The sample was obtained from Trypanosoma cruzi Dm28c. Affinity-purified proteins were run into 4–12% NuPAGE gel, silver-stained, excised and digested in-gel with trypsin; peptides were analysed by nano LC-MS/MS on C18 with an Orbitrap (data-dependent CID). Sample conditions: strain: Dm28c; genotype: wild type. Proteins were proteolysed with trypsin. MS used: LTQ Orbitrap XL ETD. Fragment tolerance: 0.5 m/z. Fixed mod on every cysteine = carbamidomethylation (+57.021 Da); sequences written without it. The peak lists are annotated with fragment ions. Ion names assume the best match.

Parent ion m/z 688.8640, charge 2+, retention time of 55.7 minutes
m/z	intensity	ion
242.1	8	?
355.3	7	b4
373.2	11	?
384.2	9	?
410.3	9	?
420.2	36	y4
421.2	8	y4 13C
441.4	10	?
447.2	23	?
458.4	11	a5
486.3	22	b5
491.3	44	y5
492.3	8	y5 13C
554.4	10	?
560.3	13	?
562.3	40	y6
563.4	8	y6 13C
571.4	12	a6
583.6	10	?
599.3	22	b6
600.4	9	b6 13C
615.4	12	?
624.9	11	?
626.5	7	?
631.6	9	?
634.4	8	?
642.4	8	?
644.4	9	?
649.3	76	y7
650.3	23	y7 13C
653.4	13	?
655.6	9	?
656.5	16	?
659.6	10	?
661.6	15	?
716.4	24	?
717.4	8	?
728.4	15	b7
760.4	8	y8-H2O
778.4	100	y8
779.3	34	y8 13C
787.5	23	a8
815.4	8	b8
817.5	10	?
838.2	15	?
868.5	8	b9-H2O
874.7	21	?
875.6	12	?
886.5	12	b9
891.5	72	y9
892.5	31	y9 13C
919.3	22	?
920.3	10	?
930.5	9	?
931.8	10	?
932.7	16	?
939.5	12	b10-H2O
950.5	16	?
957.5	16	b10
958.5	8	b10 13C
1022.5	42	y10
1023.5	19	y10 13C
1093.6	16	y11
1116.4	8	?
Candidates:
  IGLAMLESAASTGR, 99%
PTMs: none
Theoretical neutral mass: 1375.7129 Da
Source protein: ARM-like helical domain-containing protein (TCDM_01035, V5BAD3)
Taxon: Trypanosoma cruzi
Measured neutral mass: 1375.713 Da
Residues the ladder does not order: I1-L3, S11-R14